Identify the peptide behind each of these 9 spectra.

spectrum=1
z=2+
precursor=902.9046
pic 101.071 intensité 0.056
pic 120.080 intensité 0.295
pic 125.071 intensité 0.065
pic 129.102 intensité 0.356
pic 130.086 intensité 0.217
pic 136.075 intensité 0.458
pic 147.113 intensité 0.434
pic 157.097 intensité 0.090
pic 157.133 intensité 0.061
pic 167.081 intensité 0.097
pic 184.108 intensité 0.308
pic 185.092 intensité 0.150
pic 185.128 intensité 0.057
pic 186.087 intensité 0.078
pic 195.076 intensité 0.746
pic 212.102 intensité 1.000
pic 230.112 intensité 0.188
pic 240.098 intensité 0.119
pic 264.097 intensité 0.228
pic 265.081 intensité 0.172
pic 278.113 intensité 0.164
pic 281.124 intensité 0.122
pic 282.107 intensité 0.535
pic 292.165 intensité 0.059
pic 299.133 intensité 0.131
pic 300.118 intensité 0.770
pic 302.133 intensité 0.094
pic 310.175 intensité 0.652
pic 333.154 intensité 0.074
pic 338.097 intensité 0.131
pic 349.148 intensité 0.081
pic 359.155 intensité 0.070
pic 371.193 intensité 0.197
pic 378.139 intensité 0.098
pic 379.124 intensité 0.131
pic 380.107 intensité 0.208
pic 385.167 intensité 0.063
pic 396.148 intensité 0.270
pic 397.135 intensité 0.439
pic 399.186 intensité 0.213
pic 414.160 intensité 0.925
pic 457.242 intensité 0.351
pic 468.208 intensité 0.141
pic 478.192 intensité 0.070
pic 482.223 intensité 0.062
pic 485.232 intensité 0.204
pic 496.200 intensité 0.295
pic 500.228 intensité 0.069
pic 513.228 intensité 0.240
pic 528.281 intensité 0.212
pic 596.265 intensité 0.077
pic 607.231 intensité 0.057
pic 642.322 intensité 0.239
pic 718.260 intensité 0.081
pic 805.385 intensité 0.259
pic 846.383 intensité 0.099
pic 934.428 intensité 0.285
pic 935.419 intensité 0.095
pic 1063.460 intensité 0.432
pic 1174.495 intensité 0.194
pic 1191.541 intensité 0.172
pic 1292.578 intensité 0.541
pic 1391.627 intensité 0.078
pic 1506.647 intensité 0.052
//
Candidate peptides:
#1 NPSEVTQDEYNAFYK, probability 99%
Peak assignments:
ion	m/z
immonium Q	101.071
immonium F	120.080
y(1)-H2O	129.102
y(1)-NH3	130.086
immonium Y	136.075
y(1)	147.113
int(PS-CO)	157.097
int(PS-H2O)	167.081
a(2)	184.108
int(PS)	185.092
int(NA)	186.087
b(2)-NH3	195.076
b(2)	212.102
int(TQ)	230.112
int(YN)	278.113
b(3)-H2O	281.124
b(3)-NH3	282.107
y(2)-H2O	292.165
b(3)	299.133
y(2)	310.175
int(NAF)	333.154
int(YNA)	349.148
y(3)	457.242
int(EYNA)	478.192
y(4)	528.281
y(5)	642.322
y(6)	805.385
y(7)	934.428

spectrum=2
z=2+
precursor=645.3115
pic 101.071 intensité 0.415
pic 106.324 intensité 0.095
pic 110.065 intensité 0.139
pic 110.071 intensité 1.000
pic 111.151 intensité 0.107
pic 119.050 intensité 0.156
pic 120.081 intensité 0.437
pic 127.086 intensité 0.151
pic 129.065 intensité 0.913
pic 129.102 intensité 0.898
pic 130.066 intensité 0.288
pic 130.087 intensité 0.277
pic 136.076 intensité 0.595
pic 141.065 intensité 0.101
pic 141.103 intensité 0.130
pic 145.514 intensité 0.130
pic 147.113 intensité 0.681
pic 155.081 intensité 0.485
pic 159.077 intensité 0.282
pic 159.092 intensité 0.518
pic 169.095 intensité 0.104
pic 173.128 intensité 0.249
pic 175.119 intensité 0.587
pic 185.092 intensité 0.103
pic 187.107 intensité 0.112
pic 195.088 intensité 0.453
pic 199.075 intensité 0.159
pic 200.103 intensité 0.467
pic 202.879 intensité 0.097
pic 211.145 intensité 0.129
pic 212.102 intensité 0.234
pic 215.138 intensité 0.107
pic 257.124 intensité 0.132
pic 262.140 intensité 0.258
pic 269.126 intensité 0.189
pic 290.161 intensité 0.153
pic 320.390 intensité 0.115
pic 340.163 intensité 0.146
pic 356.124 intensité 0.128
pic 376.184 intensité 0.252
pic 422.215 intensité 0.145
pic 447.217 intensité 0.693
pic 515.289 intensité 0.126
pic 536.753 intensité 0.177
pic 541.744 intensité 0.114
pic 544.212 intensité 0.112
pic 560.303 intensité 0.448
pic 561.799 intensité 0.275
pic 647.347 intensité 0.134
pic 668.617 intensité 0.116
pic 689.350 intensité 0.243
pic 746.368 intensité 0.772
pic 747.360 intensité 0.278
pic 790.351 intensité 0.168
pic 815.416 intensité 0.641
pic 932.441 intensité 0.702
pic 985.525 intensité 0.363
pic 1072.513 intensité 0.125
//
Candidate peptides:
#1 GAAGTWGELANDK, probability 99%
Peak assignments:
ion	m/z
a(2)	101.071
b(2)	129.065
y(1)-H2O	129.102
y(1)-NH3	130.087
int(GT-H2O)	141.065
y(1)	147.113
int(GT)	159.077
immonium W	159.092
b(3)	200.103
b(4)	257.124
y(2)	262.140
b(5)-H2O	340.163
y(3)	376.184
y(4)	447.217
y(10)-H2O²⁺	536.753
y(5)	560.303
y(6)	689.350
y(7)	746.368
y(8)	932.441
y(10)-H2O	1072.513

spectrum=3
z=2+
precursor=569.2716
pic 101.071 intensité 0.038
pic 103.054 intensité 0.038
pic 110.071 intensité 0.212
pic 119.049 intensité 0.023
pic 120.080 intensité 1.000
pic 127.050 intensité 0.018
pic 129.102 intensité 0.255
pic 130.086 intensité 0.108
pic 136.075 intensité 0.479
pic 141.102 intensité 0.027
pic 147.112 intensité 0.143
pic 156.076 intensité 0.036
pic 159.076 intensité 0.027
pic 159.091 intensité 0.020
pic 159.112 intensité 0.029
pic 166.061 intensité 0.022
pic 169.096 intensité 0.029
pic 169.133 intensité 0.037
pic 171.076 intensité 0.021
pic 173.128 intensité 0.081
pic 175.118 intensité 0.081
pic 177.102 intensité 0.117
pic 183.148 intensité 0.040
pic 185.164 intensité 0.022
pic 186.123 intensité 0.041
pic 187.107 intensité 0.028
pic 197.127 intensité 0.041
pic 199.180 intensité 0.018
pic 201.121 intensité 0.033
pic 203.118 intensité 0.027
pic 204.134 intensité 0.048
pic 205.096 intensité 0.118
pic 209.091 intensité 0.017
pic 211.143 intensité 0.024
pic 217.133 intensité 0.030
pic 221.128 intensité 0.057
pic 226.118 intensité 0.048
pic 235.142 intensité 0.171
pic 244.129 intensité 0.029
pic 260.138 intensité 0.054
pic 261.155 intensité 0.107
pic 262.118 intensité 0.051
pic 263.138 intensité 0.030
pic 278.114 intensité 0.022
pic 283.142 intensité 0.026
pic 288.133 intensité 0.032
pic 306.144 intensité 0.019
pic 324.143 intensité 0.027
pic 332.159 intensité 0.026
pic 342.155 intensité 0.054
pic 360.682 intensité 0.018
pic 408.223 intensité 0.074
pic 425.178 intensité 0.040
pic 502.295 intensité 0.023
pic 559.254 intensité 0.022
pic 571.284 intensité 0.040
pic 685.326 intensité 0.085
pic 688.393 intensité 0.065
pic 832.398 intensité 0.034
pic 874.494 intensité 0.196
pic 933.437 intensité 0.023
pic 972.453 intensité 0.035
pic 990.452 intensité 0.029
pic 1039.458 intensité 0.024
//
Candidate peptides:
#1 FGTFNYFNK, probability 99%
Peak assignments:
ion	m/z
immonium F	120.080
y(1)-H2O	129.102
y(1)-NH3	130.086
immonium Y	136.075
y(1)	147.112
int(GT)	159.076
a(2)	177.102
b(2)	205.096
y(2)-NH3	244.129
y(2)	261.155
int(FN)	262.118
int(NY)	278.114
b(3)-H2O	288.133
b(3)	306.144
y(3)	408.223
int(FNY)	425.178
y(4)	571.284
y(5)	685.326
y(6)	832.398
y(7)	933.437
y(8)-H2O	972.453
y(8)	990.452

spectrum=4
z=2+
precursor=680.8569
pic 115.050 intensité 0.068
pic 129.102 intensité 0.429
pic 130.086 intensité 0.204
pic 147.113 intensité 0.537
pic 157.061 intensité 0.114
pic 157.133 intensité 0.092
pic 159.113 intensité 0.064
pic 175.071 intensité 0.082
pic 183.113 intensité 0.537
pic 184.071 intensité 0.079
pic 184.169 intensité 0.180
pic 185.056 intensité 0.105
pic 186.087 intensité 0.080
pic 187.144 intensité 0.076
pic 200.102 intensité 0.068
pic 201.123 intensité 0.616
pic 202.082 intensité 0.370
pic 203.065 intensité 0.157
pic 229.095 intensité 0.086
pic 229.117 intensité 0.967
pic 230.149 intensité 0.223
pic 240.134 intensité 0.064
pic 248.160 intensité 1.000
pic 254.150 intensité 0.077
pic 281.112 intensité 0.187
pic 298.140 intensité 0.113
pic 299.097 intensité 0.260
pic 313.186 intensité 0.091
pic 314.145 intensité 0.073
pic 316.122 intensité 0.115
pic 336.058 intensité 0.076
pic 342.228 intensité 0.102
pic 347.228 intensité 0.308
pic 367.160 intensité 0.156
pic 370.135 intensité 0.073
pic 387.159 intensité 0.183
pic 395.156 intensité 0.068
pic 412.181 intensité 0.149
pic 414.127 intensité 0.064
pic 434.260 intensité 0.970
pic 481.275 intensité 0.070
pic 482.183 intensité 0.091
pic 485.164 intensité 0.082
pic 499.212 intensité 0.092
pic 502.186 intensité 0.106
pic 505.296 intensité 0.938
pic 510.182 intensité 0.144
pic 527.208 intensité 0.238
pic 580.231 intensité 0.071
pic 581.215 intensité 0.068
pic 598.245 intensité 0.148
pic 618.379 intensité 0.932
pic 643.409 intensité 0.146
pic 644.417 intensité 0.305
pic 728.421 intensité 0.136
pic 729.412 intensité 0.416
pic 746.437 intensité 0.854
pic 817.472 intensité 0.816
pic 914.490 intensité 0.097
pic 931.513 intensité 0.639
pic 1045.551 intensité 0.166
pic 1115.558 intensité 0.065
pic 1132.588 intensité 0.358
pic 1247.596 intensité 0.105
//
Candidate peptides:
#1 LDSNNAQLASVTK, probability 99%
Peak assignments:
ion	m/z
y(1)-H2O	129.102
y(1)-NH3	130.086
y(1)	147.113
int(DS-CO)	175.071
int(SN-H2O)	184.071
int(DS-H2O)	185.056
int(NA)	186.087
int(AQ)	200.102
a(2)	201.123
int(SN)	202.082
int(DS)	203.065
b(2)	229.117
y(2)-H2O	230.149
y(2)	248.160
b(3)-H2O	298.140
int(AQL)	313.186
int(NAQ)	314.145
int(SNN)	316.122
y(3)	347.228
int(SNNA)	387.159
b(4)-H2O	412.181
y(4)	434.260
y(5)	505.296
b(5)-NH3	527.208
b(6)-NH3	598.245
y(6)	618.379
y(7)-H2O	728.421
y(7)-NH3	729.412
y(7)	746.437
y(8)	817.472
y(9)-NH3	914.490
y(9)	931.513
y(10)	1045.551
y(11)-NH3	1115.558
y(11)	1132.588

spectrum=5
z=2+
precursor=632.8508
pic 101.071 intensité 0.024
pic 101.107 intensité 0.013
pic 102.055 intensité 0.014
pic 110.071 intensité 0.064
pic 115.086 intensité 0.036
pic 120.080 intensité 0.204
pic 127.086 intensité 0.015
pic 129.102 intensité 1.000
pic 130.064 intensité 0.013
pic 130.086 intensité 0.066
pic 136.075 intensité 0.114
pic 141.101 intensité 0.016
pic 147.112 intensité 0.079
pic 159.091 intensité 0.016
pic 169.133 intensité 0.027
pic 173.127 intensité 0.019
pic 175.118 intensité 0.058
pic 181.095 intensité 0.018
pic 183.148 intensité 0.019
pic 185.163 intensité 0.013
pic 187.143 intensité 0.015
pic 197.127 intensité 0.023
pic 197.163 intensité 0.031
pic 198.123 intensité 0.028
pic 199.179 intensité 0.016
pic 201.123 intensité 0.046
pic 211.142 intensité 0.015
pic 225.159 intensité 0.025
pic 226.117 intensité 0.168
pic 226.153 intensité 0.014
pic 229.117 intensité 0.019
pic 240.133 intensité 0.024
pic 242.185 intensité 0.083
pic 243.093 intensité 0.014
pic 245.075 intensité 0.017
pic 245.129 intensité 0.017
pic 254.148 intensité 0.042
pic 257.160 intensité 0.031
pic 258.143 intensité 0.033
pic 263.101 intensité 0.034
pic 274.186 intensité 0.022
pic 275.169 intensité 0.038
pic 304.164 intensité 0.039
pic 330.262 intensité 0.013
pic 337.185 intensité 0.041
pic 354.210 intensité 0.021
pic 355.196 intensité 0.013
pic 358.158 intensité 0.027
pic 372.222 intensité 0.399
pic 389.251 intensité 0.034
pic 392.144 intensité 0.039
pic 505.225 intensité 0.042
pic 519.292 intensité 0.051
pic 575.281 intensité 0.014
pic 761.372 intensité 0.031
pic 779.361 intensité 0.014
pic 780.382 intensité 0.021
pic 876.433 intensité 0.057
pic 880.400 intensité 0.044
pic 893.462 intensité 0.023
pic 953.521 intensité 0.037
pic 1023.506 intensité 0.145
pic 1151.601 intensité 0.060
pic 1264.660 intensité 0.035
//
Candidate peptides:
#1 LKFDELFPQK, probability 99%
Peak assignments:
ion	m/z
immonium Q	101.071
immonium K	101.107
immonium E	102.055
immonium F	120.080
y(1)-H2O	129.102
y(1)-NH3	130.086
y(1)	147.112
b(2)-NH3	225.159
b(2)	242.185
y(2)-H2O	257.160
y(2)-NH3	258.143
y(2)	275.169
y(3)-H2O	354.210
y(3)-NH3	355.196
int(DEL)	358.158
y(3)	372.222
b(3)	389.251
int(FDE)	392.144
int(FDEL)	505.225
y(4)	519.292
y(7)	876.433
b(7)	893.462
y(8)	1023.506
y(9)	1151.601

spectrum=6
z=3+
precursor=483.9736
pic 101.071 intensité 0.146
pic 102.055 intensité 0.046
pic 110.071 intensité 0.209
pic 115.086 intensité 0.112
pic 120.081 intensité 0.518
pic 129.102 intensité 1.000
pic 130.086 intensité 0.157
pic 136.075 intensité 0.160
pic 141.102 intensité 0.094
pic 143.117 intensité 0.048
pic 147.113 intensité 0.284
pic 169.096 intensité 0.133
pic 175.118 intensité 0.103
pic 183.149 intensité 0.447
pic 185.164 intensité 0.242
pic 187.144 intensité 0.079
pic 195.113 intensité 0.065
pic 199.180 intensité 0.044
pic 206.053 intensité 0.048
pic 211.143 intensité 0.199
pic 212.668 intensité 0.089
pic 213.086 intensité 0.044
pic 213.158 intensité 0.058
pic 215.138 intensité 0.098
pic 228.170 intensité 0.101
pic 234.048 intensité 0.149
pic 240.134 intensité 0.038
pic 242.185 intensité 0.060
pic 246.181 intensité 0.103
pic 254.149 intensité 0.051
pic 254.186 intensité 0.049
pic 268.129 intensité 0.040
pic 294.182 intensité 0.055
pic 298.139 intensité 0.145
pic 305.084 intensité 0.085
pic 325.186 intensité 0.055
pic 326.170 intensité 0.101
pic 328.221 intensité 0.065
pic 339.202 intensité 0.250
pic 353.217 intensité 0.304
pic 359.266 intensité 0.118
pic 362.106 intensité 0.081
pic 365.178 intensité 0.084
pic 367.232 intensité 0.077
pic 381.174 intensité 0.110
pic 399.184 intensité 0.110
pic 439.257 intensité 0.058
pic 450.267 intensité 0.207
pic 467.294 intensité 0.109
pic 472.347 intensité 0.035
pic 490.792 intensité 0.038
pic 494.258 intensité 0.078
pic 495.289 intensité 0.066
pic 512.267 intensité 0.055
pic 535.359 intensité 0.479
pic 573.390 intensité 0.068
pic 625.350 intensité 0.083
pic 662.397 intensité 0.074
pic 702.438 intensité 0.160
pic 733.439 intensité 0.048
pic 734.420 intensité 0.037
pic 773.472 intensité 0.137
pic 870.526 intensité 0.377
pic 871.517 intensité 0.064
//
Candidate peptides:
#1 IKPLQPAETILVK, probability 99%
Peak assignments:
ion	m/z
immonium Q	101.071
immonium E	102.055
y(1)-H2O	129.102
y(1)-NH3	130.086
y(1)	147.113
y(2)-H2O	228.170
b(2)	242.185
y(2)	246.181
y(3)	359.266
b(8)²⁺	439.257
y(4)	472.347
y(9)-H2O²⁺	490.792
y(5)	573.390
y(6)	702.438
y(7)	773.472
y(8)	870.526

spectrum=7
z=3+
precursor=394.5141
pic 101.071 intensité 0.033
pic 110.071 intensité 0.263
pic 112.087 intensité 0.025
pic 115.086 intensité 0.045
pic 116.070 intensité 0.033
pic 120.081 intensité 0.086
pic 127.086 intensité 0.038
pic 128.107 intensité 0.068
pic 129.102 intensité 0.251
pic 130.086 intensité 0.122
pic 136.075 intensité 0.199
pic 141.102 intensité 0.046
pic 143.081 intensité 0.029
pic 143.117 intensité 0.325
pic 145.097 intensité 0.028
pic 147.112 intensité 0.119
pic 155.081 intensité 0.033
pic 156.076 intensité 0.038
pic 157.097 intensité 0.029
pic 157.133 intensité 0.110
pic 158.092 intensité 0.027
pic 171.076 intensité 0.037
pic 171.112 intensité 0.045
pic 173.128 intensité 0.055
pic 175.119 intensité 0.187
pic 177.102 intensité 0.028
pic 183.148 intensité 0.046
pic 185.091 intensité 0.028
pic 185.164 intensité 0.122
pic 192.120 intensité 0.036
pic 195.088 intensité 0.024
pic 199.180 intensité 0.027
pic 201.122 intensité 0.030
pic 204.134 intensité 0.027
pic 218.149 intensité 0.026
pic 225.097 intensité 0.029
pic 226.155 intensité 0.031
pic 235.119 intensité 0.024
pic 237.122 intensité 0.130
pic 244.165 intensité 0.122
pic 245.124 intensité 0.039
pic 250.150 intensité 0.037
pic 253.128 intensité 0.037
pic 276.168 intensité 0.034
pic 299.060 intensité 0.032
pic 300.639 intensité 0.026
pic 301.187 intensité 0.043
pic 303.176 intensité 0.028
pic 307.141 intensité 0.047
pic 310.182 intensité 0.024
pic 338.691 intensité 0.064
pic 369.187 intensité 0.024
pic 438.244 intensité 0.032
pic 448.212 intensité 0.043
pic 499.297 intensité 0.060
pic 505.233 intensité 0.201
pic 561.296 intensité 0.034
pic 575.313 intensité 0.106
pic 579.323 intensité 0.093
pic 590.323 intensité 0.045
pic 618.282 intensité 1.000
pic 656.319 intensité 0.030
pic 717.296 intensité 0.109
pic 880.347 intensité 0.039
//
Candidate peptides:
#1 VTTYGESHC(cam)K, probability 98%
Peak assignments:
ion	m/z
immonium H	110.071
y(1)-H2O	129.102
y(1)-NH3	130.086
immonium Y	136.075
y(1)	147.112
a(2)	173.128
b(2)	201.122
y(2)	307.141
y(6)	717.296
y(7)	880.347

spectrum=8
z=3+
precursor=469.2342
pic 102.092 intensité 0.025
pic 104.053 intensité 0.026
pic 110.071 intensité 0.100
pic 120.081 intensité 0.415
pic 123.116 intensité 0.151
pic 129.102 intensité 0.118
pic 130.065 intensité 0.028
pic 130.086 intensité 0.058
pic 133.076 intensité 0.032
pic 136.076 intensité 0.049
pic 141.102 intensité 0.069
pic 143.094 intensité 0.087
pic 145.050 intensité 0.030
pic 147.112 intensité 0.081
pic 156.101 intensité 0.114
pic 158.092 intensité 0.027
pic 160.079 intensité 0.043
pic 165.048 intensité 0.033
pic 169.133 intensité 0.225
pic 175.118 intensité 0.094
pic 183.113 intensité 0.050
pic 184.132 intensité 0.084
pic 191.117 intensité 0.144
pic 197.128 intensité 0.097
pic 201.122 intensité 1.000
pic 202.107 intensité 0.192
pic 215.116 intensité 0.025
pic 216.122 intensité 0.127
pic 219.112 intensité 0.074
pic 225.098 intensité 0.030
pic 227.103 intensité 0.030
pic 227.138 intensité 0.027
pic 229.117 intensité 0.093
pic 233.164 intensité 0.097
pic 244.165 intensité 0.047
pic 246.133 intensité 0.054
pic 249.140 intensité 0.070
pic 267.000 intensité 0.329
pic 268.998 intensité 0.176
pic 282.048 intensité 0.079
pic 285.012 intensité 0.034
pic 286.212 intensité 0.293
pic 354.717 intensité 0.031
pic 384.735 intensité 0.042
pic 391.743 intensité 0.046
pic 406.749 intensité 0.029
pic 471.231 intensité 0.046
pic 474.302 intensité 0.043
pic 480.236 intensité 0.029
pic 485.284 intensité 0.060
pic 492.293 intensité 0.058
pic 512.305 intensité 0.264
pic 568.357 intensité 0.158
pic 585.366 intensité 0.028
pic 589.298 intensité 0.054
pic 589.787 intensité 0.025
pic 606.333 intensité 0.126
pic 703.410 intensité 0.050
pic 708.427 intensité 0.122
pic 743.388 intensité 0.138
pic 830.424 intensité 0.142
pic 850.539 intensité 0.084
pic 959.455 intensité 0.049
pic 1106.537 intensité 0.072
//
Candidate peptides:
#1 DIAFESHNGFLR, probability 99%
Peak assignments:
ion	m/z
immonium H	110.071
immonium F	120.081
y(1)-NH3	158.092
y(1)	175.118
a(2)	201.122
b(2)	229.117
y(8)-H2O²⁺	471.231
y(8)²⁺	480.236
y(4)	492.293
y(10)²⁺	589.298
y(5)	606.333
y(6)	743.388
y(7)	830.424
y(8)	959.455
y(9)	1106.537

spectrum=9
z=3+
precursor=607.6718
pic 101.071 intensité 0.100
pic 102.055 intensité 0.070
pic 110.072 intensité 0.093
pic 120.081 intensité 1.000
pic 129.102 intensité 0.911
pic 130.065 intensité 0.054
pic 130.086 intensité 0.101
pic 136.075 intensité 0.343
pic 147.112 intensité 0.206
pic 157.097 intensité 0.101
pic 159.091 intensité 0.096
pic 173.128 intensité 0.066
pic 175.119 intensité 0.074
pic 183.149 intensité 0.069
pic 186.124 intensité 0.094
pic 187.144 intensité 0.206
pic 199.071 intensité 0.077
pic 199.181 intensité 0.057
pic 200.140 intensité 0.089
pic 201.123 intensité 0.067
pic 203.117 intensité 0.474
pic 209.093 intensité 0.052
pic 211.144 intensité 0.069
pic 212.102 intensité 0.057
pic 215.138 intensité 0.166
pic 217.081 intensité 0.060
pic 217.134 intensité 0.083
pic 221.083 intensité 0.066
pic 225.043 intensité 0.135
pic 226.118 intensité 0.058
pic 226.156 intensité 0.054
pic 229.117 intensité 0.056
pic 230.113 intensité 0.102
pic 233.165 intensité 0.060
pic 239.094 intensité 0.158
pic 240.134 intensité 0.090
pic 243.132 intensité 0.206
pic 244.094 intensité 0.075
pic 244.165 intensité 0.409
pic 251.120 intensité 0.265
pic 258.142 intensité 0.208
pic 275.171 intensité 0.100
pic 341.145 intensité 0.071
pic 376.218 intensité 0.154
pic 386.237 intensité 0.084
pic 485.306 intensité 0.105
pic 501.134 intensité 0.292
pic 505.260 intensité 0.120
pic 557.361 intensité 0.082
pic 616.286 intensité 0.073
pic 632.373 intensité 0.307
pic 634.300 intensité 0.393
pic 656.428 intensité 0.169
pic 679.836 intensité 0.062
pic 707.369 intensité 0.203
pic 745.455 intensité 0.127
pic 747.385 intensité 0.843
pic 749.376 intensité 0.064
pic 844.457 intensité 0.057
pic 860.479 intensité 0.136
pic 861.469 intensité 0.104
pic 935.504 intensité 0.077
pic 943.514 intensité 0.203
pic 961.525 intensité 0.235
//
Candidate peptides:
#1 KGTVVFLDTILEETQK, probability 99%
Peak assignments:
ion	m/z
immonium Q	101.071
immonium E	102.055
immonium F	120.081
y(1)-H2O	129.102
y(1)-NH3	130.086
y(1)	147.112
int(TV-CO)	173.128
b(2)	186.124
int(TI-CO)	187.144
int(DT-H2O)	199.071
int(TV)	201.123
int(TQ-H2O)	212.102
int(TI)	215.138
int(DT)	217.081
int(LD)	229.117
int(TQ)	230.113
int(LE)	243.132
y(2)-NH3	258.142
y(2)	275.171
y(3)	376.218
b(4)	386.237
b(5)	485.306
y(4)	505.260
y(5)-H2O	616.286
b(6)	632.373
y(5)	634.300
b(7)	745.455
y(6)	747.385
b(8)	860.479
b(9)-H2O	943.514
b(9)	961.525

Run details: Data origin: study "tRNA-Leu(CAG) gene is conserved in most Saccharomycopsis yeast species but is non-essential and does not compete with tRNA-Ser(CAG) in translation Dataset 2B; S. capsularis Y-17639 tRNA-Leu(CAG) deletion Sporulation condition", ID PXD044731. The sample was prepared from Saccharomycopsis capsularis. enzyme=trypsin. The instrument in this experiment was Q Exactive. The peak lists were processed by MaxQuant, which moves fragments of known charge to their 1+ m/z.